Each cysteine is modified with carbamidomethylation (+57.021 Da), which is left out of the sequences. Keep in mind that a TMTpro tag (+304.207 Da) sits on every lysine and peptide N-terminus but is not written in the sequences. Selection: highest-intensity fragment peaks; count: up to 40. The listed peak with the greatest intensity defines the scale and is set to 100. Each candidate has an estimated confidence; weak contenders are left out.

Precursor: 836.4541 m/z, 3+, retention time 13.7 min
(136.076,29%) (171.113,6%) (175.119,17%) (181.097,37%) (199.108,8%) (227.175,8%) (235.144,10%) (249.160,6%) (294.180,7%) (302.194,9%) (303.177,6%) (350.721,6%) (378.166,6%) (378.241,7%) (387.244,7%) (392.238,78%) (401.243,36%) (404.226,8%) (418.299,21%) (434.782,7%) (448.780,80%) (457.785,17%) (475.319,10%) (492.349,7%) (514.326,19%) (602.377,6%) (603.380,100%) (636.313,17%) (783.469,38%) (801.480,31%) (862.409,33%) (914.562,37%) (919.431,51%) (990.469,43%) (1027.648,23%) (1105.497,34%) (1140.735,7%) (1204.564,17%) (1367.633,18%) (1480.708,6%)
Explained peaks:
| m/z | ion |
|---|---|
| 136.076 | immonium Y |
| 171.113 | int. PT-CO |
| 175.119 | y1 |
| 181.097 | int. PT-H2O |
| 199.108 | int. PT |
| 227.175 | int. LL |
| 303.177 | y2 |
| 378.166 | int. YVD |
| 404.226 | y3 |
| 418.299 | b1 |
| 475.319 | b2 |
| 603.380 | b3 |
| 636.313 | y5 |
| 783.469 | b5-H2O |
| 801.480 | b5 |
| 862.409 | y7 |
| 914.562 | b6 |
| 919.431 | y8 |
| 990.469 | y9 |
| 1027.648 | b7 |
| 1105.497 | y10 |
| 1140.735 | b8 |
| 1204.564 | y11 |
| 1367.633 | y12 |
| 1480.708 | y13 |
ID: IGQPTLLLYVDAGPETMTQR (99%)
Molecular formula: C105[13C]7H184N26[15N]2O34S; Error: -0.8 ppm; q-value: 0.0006; Protein's organism: Homo sapiens; Measured neutral mass: 2506.340 Da; Order not fixed by the main ion series: P4-T5, P14-E15, T16-M17

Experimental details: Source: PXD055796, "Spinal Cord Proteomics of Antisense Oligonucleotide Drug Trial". The sample comes from Homo sapiens. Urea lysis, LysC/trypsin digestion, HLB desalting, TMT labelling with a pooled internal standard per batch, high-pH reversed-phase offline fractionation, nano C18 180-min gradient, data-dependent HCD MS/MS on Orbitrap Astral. Experimental condition: run type: fraction series; material: spinal cord tissue; extract: high-pH reversed-phase peptide fraction; fraction: 06. The peptides result from digestion with trypsin. Setup: Orbitrap Astral, HCD.